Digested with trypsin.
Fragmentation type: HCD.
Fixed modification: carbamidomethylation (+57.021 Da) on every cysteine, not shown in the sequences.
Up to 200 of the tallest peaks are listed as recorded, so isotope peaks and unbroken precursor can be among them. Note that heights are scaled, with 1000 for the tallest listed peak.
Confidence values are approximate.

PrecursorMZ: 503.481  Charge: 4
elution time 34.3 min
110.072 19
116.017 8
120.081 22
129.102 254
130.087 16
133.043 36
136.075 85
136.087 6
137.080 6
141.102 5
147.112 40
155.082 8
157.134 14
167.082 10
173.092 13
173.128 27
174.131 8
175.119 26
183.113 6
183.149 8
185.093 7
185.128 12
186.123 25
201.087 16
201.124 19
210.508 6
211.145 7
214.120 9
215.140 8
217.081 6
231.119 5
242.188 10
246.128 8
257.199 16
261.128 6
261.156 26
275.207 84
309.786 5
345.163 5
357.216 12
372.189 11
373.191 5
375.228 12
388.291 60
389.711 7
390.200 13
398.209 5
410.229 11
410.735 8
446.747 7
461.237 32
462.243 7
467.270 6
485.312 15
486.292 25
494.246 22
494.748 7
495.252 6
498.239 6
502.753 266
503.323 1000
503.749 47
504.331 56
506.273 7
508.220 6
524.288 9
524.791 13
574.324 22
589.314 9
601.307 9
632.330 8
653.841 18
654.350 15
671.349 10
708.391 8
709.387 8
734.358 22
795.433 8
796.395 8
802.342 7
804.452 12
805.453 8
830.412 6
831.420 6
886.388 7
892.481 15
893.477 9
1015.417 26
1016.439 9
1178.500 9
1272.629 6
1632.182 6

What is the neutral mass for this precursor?
It comes to 2009.895 Da, via (m/z − 1.00728) × 4.

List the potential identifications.
NVDKNDEAEYVCIAENK (99%)

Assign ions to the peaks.
129.102 = y1-H2O | 130.087 = y1-NH3 | 133.043 = immonium C(cam) | 136.075 = immonium Y | 137.080 = immonium Y iso1 | 147.112 = y1 | 186.123 = a2 | 214.120 = b2 | 231.119 = y4++ | 261.156 = y2 | 345.163 = int CIA | 372.189 = y3-H2O | 373.191 = int VCI | 390.200 = y3 | 461.237 = y4 | 462.243 = y4 iso1 | 508.220 = b9++ | 574.324 = y5 | 734.358 = y6 | 802.342 = b14-H2O++ | 886.388 = b8 | 1015.417 = b9 | 1178.500 = b10

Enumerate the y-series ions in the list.
y1, y2, y3, y4, y5 and y6.

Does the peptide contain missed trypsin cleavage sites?
Missed after K4; count 1.

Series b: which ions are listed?
b2, b8, b9 and b10.

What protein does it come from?
Neural cell adhesion molecule 1 (Ncam1, P13595, Mus musculus), residues 277 to 293.